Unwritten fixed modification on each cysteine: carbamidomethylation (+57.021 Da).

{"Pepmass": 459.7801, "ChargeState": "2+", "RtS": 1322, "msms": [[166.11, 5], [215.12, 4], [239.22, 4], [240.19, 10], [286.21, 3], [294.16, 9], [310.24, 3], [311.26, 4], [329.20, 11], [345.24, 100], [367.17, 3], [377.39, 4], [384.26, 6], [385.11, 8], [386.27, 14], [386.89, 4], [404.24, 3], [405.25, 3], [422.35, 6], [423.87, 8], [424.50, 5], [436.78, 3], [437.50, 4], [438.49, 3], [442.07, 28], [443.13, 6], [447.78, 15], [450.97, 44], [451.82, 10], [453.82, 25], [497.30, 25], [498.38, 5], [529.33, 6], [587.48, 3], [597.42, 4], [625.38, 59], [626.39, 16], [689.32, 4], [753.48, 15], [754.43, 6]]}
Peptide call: RNIIQKF
Conf.: 98%
Monoisotopic mass: 917.5447 Da
Backbone bonds with an ion: 4 of 6
Labelled peaks:
- 166.11: y1
- 294.16: y2
- 367.17: b3-NH3
- 384.26: b3
- 404.24: y3-H2O
- 422.35: y3
- 450.97: p-H2O²⁺
- 497.30: b4
- 498.38: b4 iso1
- 597.42: a5
- 625.38: b5
- 626.39: b5 iso1
- 753.48: b6
- 754.43: b6 iso1

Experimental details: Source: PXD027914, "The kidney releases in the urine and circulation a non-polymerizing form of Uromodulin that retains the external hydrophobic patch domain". Source organism: Homo sapiens. The digestion used chymotrypsin. Ions fragmented via CID. Low-resolution MS/MS; allow 0.5 m/z on fragment masses.